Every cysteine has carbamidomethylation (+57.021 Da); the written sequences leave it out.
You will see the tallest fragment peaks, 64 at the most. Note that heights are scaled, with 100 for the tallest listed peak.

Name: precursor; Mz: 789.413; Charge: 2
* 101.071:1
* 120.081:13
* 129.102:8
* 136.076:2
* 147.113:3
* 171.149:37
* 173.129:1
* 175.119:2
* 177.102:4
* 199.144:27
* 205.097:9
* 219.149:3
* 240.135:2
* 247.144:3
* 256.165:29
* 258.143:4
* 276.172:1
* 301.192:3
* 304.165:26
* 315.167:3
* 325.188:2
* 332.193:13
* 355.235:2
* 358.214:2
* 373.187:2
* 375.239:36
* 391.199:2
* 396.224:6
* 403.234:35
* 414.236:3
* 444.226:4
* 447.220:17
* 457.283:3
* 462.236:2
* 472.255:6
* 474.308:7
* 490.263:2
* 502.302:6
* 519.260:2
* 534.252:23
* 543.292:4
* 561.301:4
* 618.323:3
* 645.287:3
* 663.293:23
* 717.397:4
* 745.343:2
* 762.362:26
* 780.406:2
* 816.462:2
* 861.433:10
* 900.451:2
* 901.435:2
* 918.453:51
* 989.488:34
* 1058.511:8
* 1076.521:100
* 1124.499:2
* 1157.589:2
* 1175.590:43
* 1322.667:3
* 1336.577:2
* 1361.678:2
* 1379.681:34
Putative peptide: VVGFVSAGVVESN[+0.9840]GQK
ID confidence: 0.99
Close rivals: none found
Formula: C69H112N18O24
Calculated monoisotopic mass: 1576.8097 Da
Bond coverage: 13 of 15
Precursor neutral mass: 1576.811 Da
Order not shown by the fragments: G14-Q15
Explained peaks: 101.071 (immonium Q) | 120.081 (immonium F) | 129.102 (y1-H2O) | 147.113 (y1) | 171.149 (a2) | 177.102 (int(GF-CO)) | 199.144 (b2) | 205.097 (int(GF)) | 219.149 (int(FV-CO)) | 247.144 (int(FV)) | 256.165 (b3) | 258.143 (y2-NH3) | 304.165 (int(VGF)) | 315.167 (y3-NH3) | 332.193 (y3) | 375.239 (a4) | 391.199 (int(GFVS)) | 403.234 (b4) | 447.220 (y4) | 474.308 (a5) | 502.302 (b5) | 534.252 (y5) | 645.287 (y6-H2O) | 663.293 (y6) | 717.397 (b8) | 745.343 (y7-NH3) | 762.362 (y7) | 780.406 (prec-H2O++) | 816.462 (b9) | 861.433 (y8) | 918.453 (y9) | 989.488 (y10) | 1058.511 (y11-H2O) | 1076.521 (y11) | 1157.589 (y12-H2O) | 1175.590 (y12) | 1322.667 (y13) | 1361.678 (y14-H2O) | 1379.681 (y14)

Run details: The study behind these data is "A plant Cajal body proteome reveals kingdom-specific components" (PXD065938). The analysed material came from Nicotiana benthamiana. Sample conditions: material: leaf nuclear fractions and isolated Cajal bodies; extract: fluorescence-activated sorted nuclei and particles, crosslink reversed; method: label-free, Orbitrap Exploris 480, top20 HCD; pooled peak list. Digestion of the proteins employed trypsin. Charge deconvolution was applied to those fragments whose charge was readable.